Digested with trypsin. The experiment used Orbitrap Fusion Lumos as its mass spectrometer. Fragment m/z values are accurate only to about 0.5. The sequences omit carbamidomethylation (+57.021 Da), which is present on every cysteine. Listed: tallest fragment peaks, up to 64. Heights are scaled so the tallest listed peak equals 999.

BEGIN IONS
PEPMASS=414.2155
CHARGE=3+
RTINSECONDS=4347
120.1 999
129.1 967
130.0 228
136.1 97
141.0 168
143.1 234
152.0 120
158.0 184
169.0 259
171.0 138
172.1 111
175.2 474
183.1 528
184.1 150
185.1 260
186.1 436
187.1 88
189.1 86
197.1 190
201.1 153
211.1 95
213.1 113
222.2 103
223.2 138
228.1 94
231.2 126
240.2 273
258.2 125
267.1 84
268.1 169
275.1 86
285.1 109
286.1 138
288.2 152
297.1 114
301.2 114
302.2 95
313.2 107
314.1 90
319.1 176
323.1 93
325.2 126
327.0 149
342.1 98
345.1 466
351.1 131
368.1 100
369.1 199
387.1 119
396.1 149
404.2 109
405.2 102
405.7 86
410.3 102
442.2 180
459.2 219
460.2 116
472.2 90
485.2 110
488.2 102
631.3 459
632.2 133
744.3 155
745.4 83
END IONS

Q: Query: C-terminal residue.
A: Arginine, i.e. R.

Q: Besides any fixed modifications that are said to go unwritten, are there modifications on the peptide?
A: No, none.

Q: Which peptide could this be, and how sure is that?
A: EKEFTFNGIR (99%)

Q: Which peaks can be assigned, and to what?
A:
| m/z | ion |
|---|---|
| 120.1 | Imm-F |
| 175.2 | y(1)+ |
| 258.2 | b(2)+ |
| 288.2 | y(2)+ |
| 345.1 | y(3)+ |
| 387.1 | b(3)+ |
| 459.2 | y(4)+ |

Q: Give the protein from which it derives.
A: D-alanyl-D-alanine carboxypeptidase DacA (dacA, P0AEB4), residues 214 to 223.

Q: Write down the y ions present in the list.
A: y1, y2, y3 and y4.

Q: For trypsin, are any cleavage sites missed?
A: The sequence shows 1: after K2.

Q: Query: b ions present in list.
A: b2 and b3.